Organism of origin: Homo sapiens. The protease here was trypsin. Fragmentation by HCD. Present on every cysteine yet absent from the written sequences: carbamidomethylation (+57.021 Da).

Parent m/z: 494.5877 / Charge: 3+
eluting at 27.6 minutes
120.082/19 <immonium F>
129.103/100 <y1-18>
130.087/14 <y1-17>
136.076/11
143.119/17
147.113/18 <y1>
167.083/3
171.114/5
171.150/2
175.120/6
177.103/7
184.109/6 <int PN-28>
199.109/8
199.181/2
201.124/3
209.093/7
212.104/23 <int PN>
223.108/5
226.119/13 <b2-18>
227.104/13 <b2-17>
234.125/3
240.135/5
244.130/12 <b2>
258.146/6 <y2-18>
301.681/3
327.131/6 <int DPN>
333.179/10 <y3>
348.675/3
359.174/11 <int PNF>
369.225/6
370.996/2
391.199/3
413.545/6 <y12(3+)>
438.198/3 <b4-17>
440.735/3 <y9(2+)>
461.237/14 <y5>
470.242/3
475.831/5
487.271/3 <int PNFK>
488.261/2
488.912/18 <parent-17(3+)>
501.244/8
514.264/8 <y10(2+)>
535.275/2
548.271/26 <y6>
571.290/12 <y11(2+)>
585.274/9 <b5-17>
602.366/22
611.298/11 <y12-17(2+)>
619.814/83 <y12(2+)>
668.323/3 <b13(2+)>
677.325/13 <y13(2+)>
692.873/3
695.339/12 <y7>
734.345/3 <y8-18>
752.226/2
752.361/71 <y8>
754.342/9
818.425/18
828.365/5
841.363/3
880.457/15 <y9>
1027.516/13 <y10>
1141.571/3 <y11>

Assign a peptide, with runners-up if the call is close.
{"KDPNFKGFSGAGEK": "almost certain, 99%"}